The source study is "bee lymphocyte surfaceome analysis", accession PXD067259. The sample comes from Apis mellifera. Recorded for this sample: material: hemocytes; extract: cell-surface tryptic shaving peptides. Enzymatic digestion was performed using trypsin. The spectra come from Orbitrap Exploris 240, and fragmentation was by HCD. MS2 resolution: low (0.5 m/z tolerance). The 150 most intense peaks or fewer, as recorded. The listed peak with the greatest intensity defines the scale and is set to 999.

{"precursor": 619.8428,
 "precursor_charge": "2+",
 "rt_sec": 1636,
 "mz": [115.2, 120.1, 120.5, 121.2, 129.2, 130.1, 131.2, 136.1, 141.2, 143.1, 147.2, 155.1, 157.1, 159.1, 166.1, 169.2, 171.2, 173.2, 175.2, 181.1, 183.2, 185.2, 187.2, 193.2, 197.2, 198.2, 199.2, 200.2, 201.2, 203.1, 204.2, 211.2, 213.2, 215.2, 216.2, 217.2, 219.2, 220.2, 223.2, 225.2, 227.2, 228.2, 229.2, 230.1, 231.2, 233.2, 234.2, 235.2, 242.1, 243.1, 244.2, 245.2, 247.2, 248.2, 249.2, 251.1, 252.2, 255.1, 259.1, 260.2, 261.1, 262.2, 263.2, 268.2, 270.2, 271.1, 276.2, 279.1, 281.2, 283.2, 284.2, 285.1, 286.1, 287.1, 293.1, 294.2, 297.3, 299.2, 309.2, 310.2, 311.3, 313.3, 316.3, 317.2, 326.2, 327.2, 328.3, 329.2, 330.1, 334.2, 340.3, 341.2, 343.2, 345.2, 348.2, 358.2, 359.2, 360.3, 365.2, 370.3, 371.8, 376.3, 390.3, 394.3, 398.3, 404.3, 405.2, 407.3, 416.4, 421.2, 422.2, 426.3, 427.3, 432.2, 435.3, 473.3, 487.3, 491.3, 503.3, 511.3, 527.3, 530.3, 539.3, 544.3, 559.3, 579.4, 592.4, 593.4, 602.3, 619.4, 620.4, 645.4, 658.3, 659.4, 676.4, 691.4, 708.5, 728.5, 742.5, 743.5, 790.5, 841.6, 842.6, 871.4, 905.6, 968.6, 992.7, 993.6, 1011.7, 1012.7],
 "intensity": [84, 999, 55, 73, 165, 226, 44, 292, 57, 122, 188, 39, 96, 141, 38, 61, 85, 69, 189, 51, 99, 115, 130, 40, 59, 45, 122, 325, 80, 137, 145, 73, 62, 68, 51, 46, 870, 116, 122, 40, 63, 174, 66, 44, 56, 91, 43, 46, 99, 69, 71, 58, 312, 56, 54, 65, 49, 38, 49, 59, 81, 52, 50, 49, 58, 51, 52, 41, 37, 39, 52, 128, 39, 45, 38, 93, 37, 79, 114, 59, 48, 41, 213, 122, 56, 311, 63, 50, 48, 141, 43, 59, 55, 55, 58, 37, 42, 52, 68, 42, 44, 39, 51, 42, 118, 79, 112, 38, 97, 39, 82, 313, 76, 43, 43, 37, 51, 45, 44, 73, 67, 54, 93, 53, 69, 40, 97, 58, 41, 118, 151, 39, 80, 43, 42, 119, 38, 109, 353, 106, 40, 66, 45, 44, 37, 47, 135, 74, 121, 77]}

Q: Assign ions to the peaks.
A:
* 147.2 = y1+ +K
* 204.2 = y2+ +G
* 416.4 = y4+ +VI
* 645.4 = y6+ +TQ
* 742.5 = y7+ +P
* 992.7 = y9+ +SY
* 247.2 = b2+ +FV
* 334.2 = b3+ +S
* 129.2 = y1-H2O+
* 130.1 = y1-NH3+
* 187.2 = y2-NH3+
* 299.2 = y3-H2O+
* 398.3 = y4-H2O+
* 527.3 = y5-NH3+
* 316.3 = b3-H2O+
* 219.2 = a2+
* 136.1 = Imm-Y
* 743.5 = y7+ iso1
* 993.6 = y9+ iso1

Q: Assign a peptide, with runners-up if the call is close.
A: FVSYPTQVIGK (99%)

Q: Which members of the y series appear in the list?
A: y1, y2, y4, y6, y7 and y9.

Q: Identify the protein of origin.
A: Solute carrier family 35 member B1 isoform X1 (Slc35b1, A0A7M7MLF0), residues 102 to 112.

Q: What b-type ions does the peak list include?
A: b2 and b3.

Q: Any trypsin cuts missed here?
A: The peptide contains none.